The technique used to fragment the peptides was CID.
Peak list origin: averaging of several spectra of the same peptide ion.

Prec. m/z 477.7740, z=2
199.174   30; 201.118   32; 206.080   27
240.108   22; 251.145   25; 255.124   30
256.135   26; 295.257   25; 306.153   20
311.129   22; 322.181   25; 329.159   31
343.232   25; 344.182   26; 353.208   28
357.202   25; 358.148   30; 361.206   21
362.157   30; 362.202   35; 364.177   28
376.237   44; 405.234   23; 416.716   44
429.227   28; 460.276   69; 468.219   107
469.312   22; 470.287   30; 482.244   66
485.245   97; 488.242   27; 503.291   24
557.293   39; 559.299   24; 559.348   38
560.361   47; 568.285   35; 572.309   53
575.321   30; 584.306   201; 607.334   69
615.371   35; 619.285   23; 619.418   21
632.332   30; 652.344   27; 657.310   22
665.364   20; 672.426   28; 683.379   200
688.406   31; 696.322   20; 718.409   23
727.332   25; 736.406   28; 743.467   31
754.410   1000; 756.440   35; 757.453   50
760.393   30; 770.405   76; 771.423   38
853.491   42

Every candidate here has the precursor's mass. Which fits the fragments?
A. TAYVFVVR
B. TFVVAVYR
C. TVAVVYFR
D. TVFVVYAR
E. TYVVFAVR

Option C: TVAVVYFR. For the b and y ions, the match counts are 1 for A, 2 for B, 8 for C, 4 for D and 2 for E.

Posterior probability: 99%
Identified fragments: [(322.181, "y2"), (485.245, "y3"), (584.306, "y4"), (683.379, "y5"), (754.410, "y6"), (853.491, "y7"), (201.118, "b2"), (470.287, "b5"), (468.219, "y3-NH3"), (353.208, "b4-H2O"), (311.129, "internal YF"), (362.202, "internal VVY")]